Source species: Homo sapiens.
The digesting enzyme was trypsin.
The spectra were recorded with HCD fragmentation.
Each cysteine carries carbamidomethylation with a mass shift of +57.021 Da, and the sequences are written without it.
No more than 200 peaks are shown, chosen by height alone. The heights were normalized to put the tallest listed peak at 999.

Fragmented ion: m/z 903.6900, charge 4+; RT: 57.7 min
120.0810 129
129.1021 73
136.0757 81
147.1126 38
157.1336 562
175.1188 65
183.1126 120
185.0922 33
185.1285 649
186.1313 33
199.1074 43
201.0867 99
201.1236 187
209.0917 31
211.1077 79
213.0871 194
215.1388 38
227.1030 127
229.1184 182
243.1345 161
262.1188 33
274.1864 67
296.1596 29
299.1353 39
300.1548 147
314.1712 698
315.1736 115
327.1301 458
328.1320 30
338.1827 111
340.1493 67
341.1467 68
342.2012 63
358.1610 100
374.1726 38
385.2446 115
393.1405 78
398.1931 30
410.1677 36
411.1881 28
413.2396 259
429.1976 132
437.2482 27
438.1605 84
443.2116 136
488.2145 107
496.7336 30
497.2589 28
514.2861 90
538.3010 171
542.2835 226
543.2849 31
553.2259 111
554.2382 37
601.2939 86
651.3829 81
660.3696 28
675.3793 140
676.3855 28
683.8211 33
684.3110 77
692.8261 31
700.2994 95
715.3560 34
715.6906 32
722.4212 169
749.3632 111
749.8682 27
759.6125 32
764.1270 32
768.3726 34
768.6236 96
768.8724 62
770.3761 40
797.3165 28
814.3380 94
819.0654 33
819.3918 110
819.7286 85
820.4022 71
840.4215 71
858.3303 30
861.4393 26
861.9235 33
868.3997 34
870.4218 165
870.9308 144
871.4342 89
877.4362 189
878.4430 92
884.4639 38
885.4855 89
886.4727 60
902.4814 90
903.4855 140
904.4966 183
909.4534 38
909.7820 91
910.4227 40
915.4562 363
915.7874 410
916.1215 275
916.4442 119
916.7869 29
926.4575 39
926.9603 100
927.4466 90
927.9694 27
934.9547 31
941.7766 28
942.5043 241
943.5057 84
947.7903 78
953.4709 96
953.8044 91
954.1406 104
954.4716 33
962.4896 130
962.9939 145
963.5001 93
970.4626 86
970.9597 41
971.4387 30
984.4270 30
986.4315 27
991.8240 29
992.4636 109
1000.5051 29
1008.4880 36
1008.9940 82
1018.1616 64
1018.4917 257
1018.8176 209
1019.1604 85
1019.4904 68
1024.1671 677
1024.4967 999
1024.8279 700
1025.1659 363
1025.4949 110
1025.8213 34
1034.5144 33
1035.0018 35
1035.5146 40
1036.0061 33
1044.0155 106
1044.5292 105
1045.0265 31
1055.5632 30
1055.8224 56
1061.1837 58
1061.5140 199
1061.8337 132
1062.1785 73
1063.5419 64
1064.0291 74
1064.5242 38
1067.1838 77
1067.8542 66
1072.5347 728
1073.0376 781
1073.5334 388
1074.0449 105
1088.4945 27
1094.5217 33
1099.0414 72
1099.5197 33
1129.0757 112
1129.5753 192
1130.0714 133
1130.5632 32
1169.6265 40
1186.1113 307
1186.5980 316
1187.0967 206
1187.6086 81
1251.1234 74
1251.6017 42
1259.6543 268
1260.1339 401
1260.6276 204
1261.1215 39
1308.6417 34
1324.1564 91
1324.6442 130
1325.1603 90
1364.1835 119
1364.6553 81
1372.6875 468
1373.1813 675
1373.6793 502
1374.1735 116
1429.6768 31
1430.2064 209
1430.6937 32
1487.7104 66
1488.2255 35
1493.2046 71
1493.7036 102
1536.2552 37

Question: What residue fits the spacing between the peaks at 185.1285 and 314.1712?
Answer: Observed difference: 129.0427. Matching residue: glutamate (E). Residue mass: 129.0426.

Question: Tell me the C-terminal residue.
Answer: Lysine (K)

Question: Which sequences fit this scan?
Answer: ALEVEPDNPEFNIGYAITVYRLDDSDREGSVK
Confidence: 90%
Next best: n/a

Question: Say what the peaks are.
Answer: 120.0810 imm F | 129.1021 y1-18 | 136.0757 imm Y | 147.1126 y1 | 157.1336 a2 | 183.1126 TV-18 internal | 185.0922 PD-28 internal | 185.1285 b2 | 186.1313 b2 isotope | 199.1074 EP-28 internal | 201.1236 TV internal | 209.0917 EP-18 internal | 211.1077 EV-18 internal | 213.0871 PD internal | 215.1388 IT internal | 227.1030 EP internal | 229.1184 EV internal | 243.1345 LE internal | 262.1188 FN internal | 296.1596 b3-18 | 314.1712 b3 | 315.1736 b3 isotope | 327.1301 PDN internal | 328.1320 PDN internal isotope | 340.1493 EVE-18 internal | 341.1467 NPE internal | 342.2012 LEV internal | 358.1610 EVE internal | 374.1726 PEF internal | 385.2446 a4 | 413.2396 b4 | 488.2145 NPEF internal | 496.7336 y9^2 | 514.2861 a5 | 542.2835 b5 | 543.2849 b5 isotope | 553.2259 PDNPE internal | 601.2939 PEFNI internal | 675.3793 y6 | 676.3855 y6 isotope | 715.3560 y19^3 | 715.6906 y19^3 isotope | 770.3761 y13^2 | 861.9235 y15-17^2 | 868.3997 b8 | 870.4218 y15^2 | 870.9308 y15^2 isotope | 871.4342 y15^2 2nd isotope | 877.4362 y8 | 878.4430 y8 isotope | 915.4562 y24^3 | 915.7874 y24^3 isotope | 916.1215 y24^3 2nd isotope | 953.4709 y25^3 | 953.8044 y25^3 isotope | 954.1406 y25^3 2nd isotope | 954.4716 y25^3 3rd isotope | 962.4896 y17^2 | 962.9939 y17^2 isotope | 963.5001 y17^2 2nd isotope | 991.8240 y26^3 | 992.4636 y9 | 1024.1671 y27^3 | 1024.4967 y27^3 isotope | 1024.8279 y27^3 2nd isotope | 1025.1659 y27^3 3rd isotope | 1044.0155 y18^2 | 1063.5419 y19-18^2 | 1064.0291 y19-17^2 | 1064.5242 y19-17^2 isotope | 1067.1838 y28^3 | 1072.5347 y19^2 | 1073.0376 y19^2 isotope | 1073.5334 y19^2 2nd isotope | 1129.0757 y20^2 | 1129.5753 y20^2 isotope | 1130.0714 y20^2 2nd isotope | 1130.5632 y20^2 3rd isotope | 1186.1113 y21^2 | 1251.1234 y22-17^2 | 1324.1564 y23^2 | 1364.1835 y24-17^2 | 1372.6875 y24^2 | 1373.1813 y24^2 isotope | 1373.6793 y24^2 2nd isotope | 1374.1735 y24^2 3rd isotope

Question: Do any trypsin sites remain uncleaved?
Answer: 2, namely after R21 and R27.

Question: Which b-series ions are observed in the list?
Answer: b2, b3, b4, b5 and b8.